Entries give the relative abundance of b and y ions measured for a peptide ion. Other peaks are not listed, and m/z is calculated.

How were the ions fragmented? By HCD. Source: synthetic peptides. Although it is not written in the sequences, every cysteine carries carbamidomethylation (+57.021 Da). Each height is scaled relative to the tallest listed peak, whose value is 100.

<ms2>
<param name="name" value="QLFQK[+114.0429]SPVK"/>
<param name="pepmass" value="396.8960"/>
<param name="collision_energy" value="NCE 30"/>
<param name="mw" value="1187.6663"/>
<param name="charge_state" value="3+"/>
<mass_to_charge>147.113 172.121 215.637 242.150 246.181 336.706 343.234 389.218 400.735 430.266 472.253 474.269 672.404 800.462 947.531</mass_to_charge>
<height>75 7 2 11 24 6 100 19 4 96 3 5 28 9 2</height>
<annotation>"y(1)" "y(3)++" "y(4)++" "b(2)" "y(2)" "y(5)++" "y(3)" "b(3)" "y(6)++" "y(4)" "b(7)++" "y(7)++" "y(5)" "y(6)" "y(7)"</annotation>
</ms2>

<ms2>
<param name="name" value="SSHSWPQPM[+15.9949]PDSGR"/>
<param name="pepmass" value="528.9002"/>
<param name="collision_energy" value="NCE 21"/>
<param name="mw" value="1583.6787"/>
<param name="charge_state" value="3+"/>
<mass_to_charge>266.130 319.172 341.651 388.174 399.162 405.680 454.206 500.729 527.724 531.252 585.242 678.288 682.294 775.340 810.353 1054.441</mass_to_charge>
<height>7 3 5 100 2 32 10 6 24 61 15 3 2 46 45 2</height>
<annotation>"y(5)++" "y(3)" "b(6)++" "y(7)++" "b(4)" "b(7)++" "b(8)++" "y(9)++" "b(9)++" "y(5)" "b(5)" "y(6)" "b(6)" "y(7)" "b(7)" "b(9)"</annotation>
</ms2>

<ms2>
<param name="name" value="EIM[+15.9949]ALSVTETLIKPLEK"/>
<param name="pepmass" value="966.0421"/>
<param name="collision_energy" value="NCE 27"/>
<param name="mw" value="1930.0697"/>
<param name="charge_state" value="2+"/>
<mass_to_charge>147.113 276.155 390.169 461.206 486.292 574.291 614.387 661.323 679.401 727.471 735.943 760.391 771.461 840.555 844.979 861.439 901.521 941.603 1070.646 1091.529 1171.693 1204.613 1270.762 1317.697 1357.794 1470.878 1541.915 1688.950</mass_to_charge>
<height>9 8 23 51 80 31 46 12 2 18 6 4 5 13 36 4 2 23 18 4 69 4 35 7 100 22 17 2</height>
<annotation>"y(1)" "y(2)" "b(3)" "b(4)" "y(4)" "b(5)" "y(5)" "b(6)" "y(12)++" "y(6)" "y(13)++" "b(7)" "y(14)++" "y(7)" "y(15)++" "b(8)" "y(16)++" "y(8)" "y(9)" "b(10)" "y(10)" "b(11)" "y(11)" "b(12)" "y(12)" "y(13)" "y(14)" "y(15)"</annotation>
</ms2>

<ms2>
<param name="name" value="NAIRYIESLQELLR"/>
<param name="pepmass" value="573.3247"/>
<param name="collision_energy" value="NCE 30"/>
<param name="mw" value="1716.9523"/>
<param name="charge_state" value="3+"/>
<mass_to_charge>175.119 186.087 288.203 299.171 309.672 329.698 386.240 401.287 430.735 455.272 474.251 530.330 618.336 658.388 710.401 731.420 766.943 772.428 802.462 858.504 860.462 947.495 987.547 1060.579</mass_to_charge>
<height>17 14 12 4 4 4 3 23 4 6 6 62 12 100 13 14 54 67 17 26 23 36 13 14</height>
<annotation>"y(1)" "b(2)" "y(2)" "b(3)" "b(5)++" "y(5)++" "y(6)++" "y(3)" "b(7)++" "b(4)" "b(8)++" "y(4)" "b(5)" "y(5)" "y(11)++" "b(6)" "y(12)++" "b(13)++" "y(13)++" "y(7)" "b(7)" "b(8)" "y(8)" "b(9)"</annotation>
</ms2>

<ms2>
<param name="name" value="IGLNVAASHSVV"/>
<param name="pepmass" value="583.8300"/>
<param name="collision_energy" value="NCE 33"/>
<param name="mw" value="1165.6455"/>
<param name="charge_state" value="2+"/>
<mass_to_charge>118.086 171.113 217.155 284.197 398.240 441.246 475.756 497.308 525.291 528.278 599.315 670.352 769.420 883.463 996.547 1053.569</mass_to_charge>
<height>33 56 11 24 37 16 36 12 12 30 41 100 41 57 22 45</height>
<annotation>"y(1)" "b(2)" "y(2)" "b(3)" "b(4)" "y(4)" "b(10)++" "b(5)" "b(11)++" "y(5)" "y(6)" "y(7)" "y(8)" "y(9)" "y(10)" "y(11)"</annotation>
</ms2>

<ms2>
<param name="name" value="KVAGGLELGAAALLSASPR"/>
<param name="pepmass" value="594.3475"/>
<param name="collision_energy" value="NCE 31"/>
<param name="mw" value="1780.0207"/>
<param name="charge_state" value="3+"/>
<mass_to_charge>175.119 272.172 299.208 315.682 328.192 356.229 359.204 372.224 413.251 430.241 448.764 484.282 517.273 519.801 526.335 576.343 630.357 655.377 676.401 743.441 768.461 814.478 825.483 885.515 896.520 956.552 967.557 1013.574 1038.594 1151.678</mass_to_charge>
<height>5 9 1 3 1 1 20 1 5 31 12 22 100 16 2 3 73 9 2 27 5 16 10 7 18 2 17 3 42 16</height>
<annotation>"y(1)" "y(2)" "b(3)" "y(6)++" "b(7)++" "b(4)" "y(3)" "y(7)++" "b(5)" "y(4)" "b(10)++" "b(11)++" "y(5)" "b(12)++" "b(6)" "b(13)++" "y(6)" "b(7)" "b(15)++" "y(7)" "b(8)" "y(8)" "b(9)" "y(9)" "b(10)" "y(10)" "b(11)" "y(11)" "b(12)" "b(13)"</annotation>
</ms2>

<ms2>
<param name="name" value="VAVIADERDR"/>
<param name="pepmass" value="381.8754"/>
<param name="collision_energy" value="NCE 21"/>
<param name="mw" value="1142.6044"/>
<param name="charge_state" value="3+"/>
<mass_to_charge>171.113 175.119 270.181 288.148 381.180 437.723 487.257 522.775</mass_to_charge>
<height>16 2 2 14 9 28 100 68</height>
<annotation>"b(2)" "y(1)" "b(3)" "y(4)++" "y(6)++" "y(7)++" "y(8)++" "y(9)++"</annotation>
</ms2>

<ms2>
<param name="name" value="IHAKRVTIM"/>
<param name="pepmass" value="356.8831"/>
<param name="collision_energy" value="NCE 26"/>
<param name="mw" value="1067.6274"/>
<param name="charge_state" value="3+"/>
<mass_to_charge>150.058 251.150 263.142 303.695 322.187 353.230 403.753 409.749 460.295 478.279 747.455 806.500 818.492</mass_to_charge>
<height>91 41 2 2 6 3 100 13 62 53 3 15 4</height>
<annotation>"y(1)" "b(2)" "y(2)" "b(5)++" "b(3)" "b(6)++" "b(7)++" "y(7)++" "b(8)++" "y(8)++" "y(6)" "b(7)" "y(7)"</annotation>
</ms2>

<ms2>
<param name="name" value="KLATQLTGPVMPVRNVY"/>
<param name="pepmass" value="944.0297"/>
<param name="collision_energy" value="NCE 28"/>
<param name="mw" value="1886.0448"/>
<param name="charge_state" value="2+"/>
<mass_to_charge>182.081 242.186 313.223 414.271 542.330 551.294 655.414 746.937 747.415 756.461 803.958 813.483 853.493 878.455 879.982 1009.604 1074.576 1131.598 1140.645 1232.646 1345.730 1473.788</mass_to_charge>
<height>8 13 26 13 17 23 49 14 100 43 18 29 80 38 6 21 64 99 31 85 32 8</height>
<annotation>"y(1)" "b(2)" "b(3)" "b(4)" "b(5)" "y(4)" "b(6)" "b(14)++" "y(6)" "b(7)" "b(15)++" "b(8)" "b(16)++" "y(7)" "y(16)++" "b(10)" "y(9)" "y(10)" "b(11)" "y(11)" "y(12)" "y(13)"</annotation>
</ms2>

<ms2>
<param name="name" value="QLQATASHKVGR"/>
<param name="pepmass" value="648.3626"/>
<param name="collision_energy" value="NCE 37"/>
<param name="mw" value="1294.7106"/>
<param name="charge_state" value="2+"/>
<mass_to_charge>175.119 232.140 242.150 331.209 370.208 428.243 459.304 527.791 596.363 683.395 754.432 855.480 926.517 1054.575</mass_to_charge>
<height>14 23 30 27 20 11 33 14 24 43 65 99 92 100</height>
<annotation>"y(1)" "y(2)" "b(2)" "y(3)" "b(3)" "y(8)++" "y(4)" "y(10)++" "y(5)" "y(6)" "y(7)" "y(8)" "y(9)" "y(10)"</annotation>
</ms2>

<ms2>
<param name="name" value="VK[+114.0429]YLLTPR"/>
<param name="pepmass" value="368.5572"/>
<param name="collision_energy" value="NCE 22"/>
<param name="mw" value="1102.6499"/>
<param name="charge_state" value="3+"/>
<mass_to_charge>136.589 175.119 187.113 243.655 272.172 300.197 309.684 342.214 373.219 486.303 505.277 599.388 618.361 731.445 762.451</mass_to_charge>
<height>3 15 6 4 80 3 3 9 100 93 24 8 61 25 5</height>
<annotation>"y(2)++" "y(1)" "y(3)++" "y(4)++" "y(2)" "y(5)++" "b(4)++" "b(2)" "y(3)" "y(4)" "b(3)" "y(5)" "b(4)" "b(5)" "y(6)"</annotation>
</ms2>

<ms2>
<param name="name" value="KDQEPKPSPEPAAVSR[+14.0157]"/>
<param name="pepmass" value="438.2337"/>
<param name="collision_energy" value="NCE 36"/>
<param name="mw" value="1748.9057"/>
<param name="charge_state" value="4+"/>
<mass_to_charge>189.135 244.129 276.167 307.685 372.188 375.235 412.219 446.272 455.735 501.230 504.261 517.309 521.267 568.783 598.283 614.362 617.309 726.378 910.463</mass_to_charge>
<height>34 11 37 26 8 40 9 100 51 26 5 74 6 23 7 52 1 10 5</height>
<annotation>"y(1)" "b(2)" "y(2)" "y(6)++" "b(3)" "y(3)" "b(7)++" "y(4)" "b(8)++" "b(4)" "b(9)++" "y(5)" "b(15)+++" "b(10)++" "b(5)" "y(6)" "b(11)++" "b(6)" "b(8)"</annotation>
</ms2>

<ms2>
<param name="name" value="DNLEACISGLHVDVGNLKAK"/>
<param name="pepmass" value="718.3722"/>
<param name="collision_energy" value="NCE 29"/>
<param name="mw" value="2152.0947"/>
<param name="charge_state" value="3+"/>
<mass_to_charge>147.113 218.150 230.077 343.161 346.245 459.329 472.204 540.812 543.241 573.372 625.864 630.393 669.380 703.272 725.922 729.462 805.938 841.456 844.489 905.978 943.557 962.520 968.483 1080.616 1193.700 1250.722 1337.754</mass_to_charge>
<height>4 9 100 27 5 2 9 8 5 1 11 6 32 1 22 10 46 94 12 66 9 23 1 12 2 3 7</height>
<annotation>"y(1)" "y(2)" "b(2)" "b(3)" "y(3)" "y(4)" "b(4)" "y(10)++" "b(5)" "y(5)" "y(12)++" "y(6)" "y(13)++" "b(6)" "y(14)++" "y(7)" "y(15)++" "y(16)++" "y(8)" "y(17)++" "y(9)" "y(18)++" "b(18)++" "y(10)" "y(11)" "y(12)" "y(13)"</annotation>
</ms2>

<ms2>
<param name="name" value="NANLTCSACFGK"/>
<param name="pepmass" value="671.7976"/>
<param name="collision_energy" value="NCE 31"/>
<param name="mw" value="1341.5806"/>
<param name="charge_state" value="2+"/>
<mass_to_charge>147.113 186.087 204.134 300.130 351.203 413.214 415.170 465.694 511.233 514.262 522.236 579.258 582.270 669.302 829.333 930.381 1043.465 1157.508</mass_to_charge>
<height>6 74 21 40 20 16 2 3 27 4 2 2 17 32 60 100 32 30</height>
<annotation>"y(1)" "b(2)" "y(2)" "b(3)" "y(3)" "b(4)" "y(7)++" "y(8)++" "y(4)" "b(5)" "y(9)++" "y(10)++" "y(5)" "y(6)" "y(7)" "y(8)" "y(9)" "y(10)"</annotation>
</ms2>